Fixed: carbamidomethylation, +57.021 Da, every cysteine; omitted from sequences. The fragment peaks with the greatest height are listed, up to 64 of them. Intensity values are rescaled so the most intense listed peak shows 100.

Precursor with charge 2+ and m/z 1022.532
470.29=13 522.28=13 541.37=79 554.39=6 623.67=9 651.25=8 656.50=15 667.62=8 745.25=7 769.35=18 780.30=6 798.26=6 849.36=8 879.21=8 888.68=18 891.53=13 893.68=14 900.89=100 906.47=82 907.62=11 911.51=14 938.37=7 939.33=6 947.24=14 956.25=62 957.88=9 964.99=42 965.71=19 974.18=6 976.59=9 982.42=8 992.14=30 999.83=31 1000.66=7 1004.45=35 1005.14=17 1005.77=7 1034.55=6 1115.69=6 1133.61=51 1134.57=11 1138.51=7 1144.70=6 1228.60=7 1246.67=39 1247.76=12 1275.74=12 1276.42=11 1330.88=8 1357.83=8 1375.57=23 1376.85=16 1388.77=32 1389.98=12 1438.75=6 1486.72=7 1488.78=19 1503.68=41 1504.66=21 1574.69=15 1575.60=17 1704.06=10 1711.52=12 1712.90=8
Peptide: DEPLTLEIVQHLDAHTGR
Probability: 99%
Alternatives: none close
Modified residues: none
Formula: C88H142N26O30
Monoisotopic mass: 2043.0385 Da
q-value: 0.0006
Organism: Trypanosoma brucei
Residues the ladder does not order: P3-T5, H15-R18
Fragment annotation:
| m/z | ion |
|---|---|
| 470.29 | y4 |
| 541.37 | y5 |
| 656.50 | y6 |
| 769.35 | y7 |
| 906.47 | y8 |
| 1034.55 | y9 |
| 1133.61 | y10 |
| 1246.67 | y11 |
| 1375.57 | y12 |
| 1488.78 | y13 |
| 900.89 | y16++ |
| 964.99 | y17++ |
| 798.26 | b7 |
| 911.51 | b8 |
| 1138.51 | b10 |
| 1275.74 | b11 |
| 1388.77 | b12 |
| 1503.68 | b13 |
| 1574.69 | b14 |
| 1115.69 | y10-H2O |
| 1228.60 | y11-H2O |
| 891.53 | y16-H2O++ |
| 956.25 | y17-H2O++ |
| 651.25 | b6-H2O |
| 780.30 | b7-H2O |
| 1486.72 | b13-NH3 |
| 907.62 | y8 isotope |
| 1134.57 | y10 isotope |
| 1247.76 | y11 isotope |
| 1504.66 | b13 isotope |
| 1575.60 | b14 isotope |

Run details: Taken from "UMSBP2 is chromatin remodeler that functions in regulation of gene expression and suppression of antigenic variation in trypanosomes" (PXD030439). The sample material stems from Trypanosoma brucei. The study examines whether the Trypanosoma brucei zinc-finger protein UMSBP2 acts as a chromatin remodeler. Proteins binding UMSBP2 were captured from cell lysate on an affinity column carrying UMSBP2, eluted with high salt, separated by SDS-PAGE, and gel bands were identified by LC-MS/MS. Experimental condition: material: cell lysate; treatment: affinity pull-down with TbUMSBP2 bait; extract: high-salt eluate, SDS-PAGE gel band, tryptic digest. Peptides were generated by digestion with trypsin. Recorded with CID fragmentation (instrument: LTQ Orbitrap). Expect fragment mass errors of up to 0.5 m/z.